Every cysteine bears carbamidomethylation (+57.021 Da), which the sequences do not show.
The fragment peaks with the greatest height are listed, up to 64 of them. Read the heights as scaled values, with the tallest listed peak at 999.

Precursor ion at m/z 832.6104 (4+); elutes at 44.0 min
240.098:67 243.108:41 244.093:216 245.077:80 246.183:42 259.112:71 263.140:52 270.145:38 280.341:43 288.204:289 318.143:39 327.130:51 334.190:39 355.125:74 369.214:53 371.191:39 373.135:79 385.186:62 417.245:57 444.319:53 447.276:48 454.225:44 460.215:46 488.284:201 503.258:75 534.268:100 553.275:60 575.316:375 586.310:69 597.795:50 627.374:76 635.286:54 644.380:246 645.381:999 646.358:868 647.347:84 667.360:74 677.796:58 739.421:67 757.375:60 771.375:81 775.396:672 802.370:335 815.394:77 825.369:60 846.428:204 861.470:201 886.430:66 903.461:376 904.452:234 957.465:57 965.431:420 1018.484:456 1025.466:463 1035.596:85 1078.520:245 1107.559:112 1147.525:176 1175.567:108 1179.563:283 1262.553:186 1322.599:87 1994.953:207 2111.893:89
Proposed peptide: TAMSTPHVAEPAENEQDEQDEN[+0.9840]GAEASAELR
Certainty: very likely, 90%
Mods: deamidation on N22; Chemical formula: C133H207N39O59S; Share of listed intensity explained: 49%; Bond coverage: 13 of 30; Stretches of unproven order: T1-E10, P11-E13, N14-Q19, L30-R31
Interpreted peaks:
m/z 244.093: internal-EN
m/z 245.077: internal-DE
m/z 288.204: y_2
m/z 334.190: internal-PHV
m/z 355.125: internal-ENE-H2O
m/z 373.135: internal-ENE
m/z 417.245: y_3
m/z 488.284: y_4
m/z 534.268: internal-PHVAE
m/z 575.316: y_5
m/z 646.358: y_6
m/z 775.396: y_7
m/z 846.428: y_8
m/z 886.430: y_9-NH3
m/z 903.461: y_9
m/z 1018.484: y_10
m/z 1025.466: b_10
m/z 1147.525: y_11
m/z 1262.553: y_12
m/z 1322.599: b_13

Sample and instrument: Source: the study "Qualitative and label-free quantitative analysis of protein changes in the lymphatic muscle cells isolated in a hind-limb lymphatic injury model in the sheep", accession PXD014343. Species sampled: Ovis aries. The sample: material: primary lymphatic muscle cells (cultured); medium: DMEM high glucose with 10% fetal bovine serum; pooling: cells pooled from three sheep by leg of origin. Protease for the digest: trypsin. Spectrometer: Q Exactive.